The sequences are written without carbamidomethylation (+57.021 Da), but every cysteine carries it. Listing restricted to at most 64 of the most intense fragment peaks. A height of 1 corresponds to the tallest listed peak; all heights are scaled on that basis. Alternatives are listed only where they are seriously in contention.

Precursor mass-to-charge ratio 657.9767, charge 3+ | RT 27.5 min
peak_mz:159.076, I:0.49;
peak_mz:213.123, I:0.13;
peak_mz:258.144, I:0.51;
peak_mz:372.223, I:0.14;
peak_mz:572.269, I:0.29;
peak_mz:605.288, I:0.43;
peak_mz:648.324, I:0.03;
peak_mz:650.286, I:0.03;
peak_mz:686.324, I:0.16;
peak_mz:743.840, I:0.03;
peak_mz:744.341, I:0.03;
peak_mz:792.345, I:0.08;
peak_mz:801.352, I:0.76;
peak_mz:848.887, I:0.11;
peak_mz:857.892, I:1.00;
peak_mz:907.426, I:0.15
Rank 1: SAVIDDHAHGHDHAHGPAK
Confidence: probable
Formula: C83H122N30O27
Mass error: -0.7 ppm
Intensity explained: 89%
Bonds covered: 6 of 18
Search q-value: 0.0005
Observed mass: 1970.908 Da
Peak annotations: 372.223 y4 | 686.324 y13^2+ | 743.840 y14^2+ | 801.352 y15^2+ | 857.892 y16^2+ | 907.426 y17^2+ | 605.288 y17^3+ | 159.076 b2 | 258.144 b3 | 792.345 y15-H2O^2+ | 848.887 y16-H2O^2+ | 744.341 y14^2+ isotope

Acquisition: Organism: Pseudomonas putida KT2440. Proteolytic enzyme: trypsin. Which instrument? LTQ Orbitrap XL.